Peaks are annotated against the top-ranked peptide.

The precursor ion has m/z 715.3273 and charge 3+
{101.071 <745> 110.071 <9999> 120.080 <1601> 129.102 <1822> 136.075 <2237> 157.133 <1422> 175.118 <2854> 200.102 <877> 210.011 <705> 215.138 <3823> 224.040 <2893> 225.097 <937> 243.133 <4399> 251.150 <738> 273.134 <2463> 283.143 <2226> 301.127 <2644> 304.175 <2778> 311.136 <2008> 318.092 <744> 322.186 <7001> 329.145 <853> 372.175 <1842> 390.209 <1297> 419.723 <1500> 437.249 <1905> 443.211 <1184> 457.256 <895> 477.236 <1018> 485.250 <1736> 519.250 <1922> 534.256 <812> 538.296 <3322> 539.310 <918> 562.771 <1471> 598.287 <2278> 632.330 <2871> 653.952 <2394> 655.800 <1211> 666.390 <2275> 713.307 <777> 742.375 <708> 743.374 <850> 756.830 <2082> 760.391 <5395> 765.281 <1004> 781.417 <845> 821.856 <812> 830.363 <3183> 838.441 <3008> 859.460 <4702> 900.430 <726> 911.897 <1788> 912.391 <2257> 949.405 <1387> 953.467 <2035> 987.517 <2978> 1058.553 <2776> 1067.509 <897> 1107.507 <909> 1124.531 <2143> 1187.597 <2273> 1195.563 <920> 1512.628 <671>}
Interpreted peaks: 175.12 (y1) | 437.25 (y3) | 538.30 (y4) | 666.39 (y5) | 781.42 (y6) | 838.44 (y7) | 419.72 (y7(2+)) | 953.47 (y8) | 477.24 (y8(2+)) | 1067.51 (y9) | 534.26 (y9(2+)) | 1124.53 (y10) | 562.77 (y10(2+)) | 1195.56 (y11) | 598.29 (y11(2+)) | 655.80 (y12(2+)) | 713.31 (y13(2+)) | 756.83 (y14(2+)) | 830.36 (y15(2+)) | 911.90 (y16(2+)) | 653.95 (y17(3+)) | 322.19 (b3) | 485.25 (b4) | 949.41 (b8) | 1107.51 (y10-NH3) | 821.86 (y15-NH3(2+)) | 304.18 (b3-H2O) | 157.13 (a2) | 457.26 (a4) | 251.15 (LH internal) | 273.13 (HY-CO internal) | 283.14 (YF-CO internal) | 301.13 (HY internal) | 311.14 (YF internal) | 318.09 (SDD internal) | 110.07 (Imm-H) | 120.08 (Imm-F) | 136.08 (Imm-Y) | 912.39 (y16(2+) 13C)
Call: ALHYFSDDAGNDGDKTYVR
Confidence in the match: 99%
Modifications: none
Error: -0.3 ppm
Intensity explained: 63%
Bonds covered: 16 of 18
Neutral mass: 2142.960 Da
Order taken from the database: A1-L2, Y17-V18
Likely co-fragmented peptide: LEEAQVQLENTR [z=2] - 243.13 (b2) | 372.18 (b3) | 390.21 (y3) | 443.21 (b4) | 519.25 (y4) | 632.33 (y5) | 760.39 (y6) | 859.46 (y7) | 987.52 (y8) | 1058.55 (y9) | 1187.60 (y10)

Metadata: Digestion protease: trypsin. Source instrument: Q Exactive HF.